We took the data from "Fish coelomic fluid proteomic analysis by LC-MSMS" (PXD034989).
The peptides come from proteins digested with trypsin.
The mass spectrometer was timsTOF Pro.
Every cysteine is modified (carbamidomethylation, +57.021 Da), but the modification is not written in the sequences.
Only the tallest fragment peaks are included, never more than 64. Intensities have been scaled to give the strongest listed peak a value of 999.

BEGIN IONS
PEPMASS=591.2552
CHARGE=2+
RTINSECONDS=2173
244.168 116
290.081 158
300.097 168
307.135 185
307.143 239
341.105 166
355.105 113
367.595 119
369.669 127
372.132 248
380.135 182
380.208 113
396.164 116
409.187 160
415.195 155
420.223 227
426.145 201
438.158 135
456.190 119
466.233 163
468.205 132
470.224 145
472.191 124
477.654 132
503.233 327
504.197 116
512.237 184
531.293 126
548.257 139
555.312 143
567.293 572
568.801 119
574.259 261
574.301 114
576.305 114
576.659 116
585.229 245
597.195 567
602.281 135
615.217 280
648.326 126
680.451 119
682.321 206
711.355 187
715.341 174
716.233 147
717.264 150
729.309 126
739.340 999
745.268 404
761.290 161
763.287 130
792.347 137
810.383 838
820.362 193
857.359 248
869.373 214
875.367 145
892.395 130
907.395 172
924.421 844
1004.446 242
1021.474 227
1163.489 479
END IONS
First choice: CPNAGDFLCK
How sure: almost certain, 99%
Mods: only the fixed ones | Elemental formula: C49H76N14O16S2 | Precursor mass error: -3.9 ppm | Intensity explained: 41% | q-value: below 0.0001 | Measured neutral mass: 1180.496 Da | Residues the ladder does not order: C9-K10
Fragment matches:
307.143 y2
355.105 b3-NH3
372.132 b3
420.223 y3
426.145 b4-NH3
567.293 y4
615.217 b6
682.321 y5
739.340 y6
810.383 y7
857.359 b8-H2O
875.367 b8
907.395 y8-NH3
924.421 y8
1004.446 y9-NH3
1021.474 y9